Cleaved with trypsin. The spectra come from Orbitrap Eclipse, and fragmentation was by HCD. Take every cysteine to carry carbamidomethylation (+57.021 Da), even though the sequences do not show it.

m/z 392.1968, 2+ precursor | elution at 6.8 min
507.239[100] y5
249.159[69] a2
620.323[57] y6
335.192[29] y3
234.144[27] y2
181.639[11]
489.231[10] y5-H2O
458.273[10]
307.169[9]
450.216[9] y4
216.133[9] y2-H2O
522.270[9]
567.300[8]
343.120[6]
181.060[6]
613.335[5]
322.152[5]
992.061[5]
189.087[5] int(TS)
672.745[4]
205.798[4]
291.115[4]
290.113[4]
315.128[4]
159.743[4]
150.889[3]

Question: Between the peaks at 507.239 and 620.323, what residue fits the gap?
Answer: The difference is 113.084, which corresponds to leucine or isoleucine (L/I), residue mass 113.084.

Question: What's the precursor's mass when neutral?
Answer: Multiplying (m/z − 1.00728) by 2 gives a neutral mass of 782.379 Da.

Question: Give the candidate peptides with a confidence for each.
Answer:
1) YLGDTSK [99%]

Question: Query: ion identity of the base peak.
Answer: The peak at m/z 507.239 is the ion y5, which here means the last 5 residues (GDTSK), charge 1+.

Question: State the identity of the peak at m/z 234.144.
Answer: The ion at m/z 234.144 is y2, corresponding to the last 2 residues (SK), charge 1+.

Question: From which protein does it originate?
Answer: Saccharopepsin (PEP4, P07267), residues 231 to 237.

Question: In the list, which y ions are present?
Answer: y2, y3, y4, y5 and y6.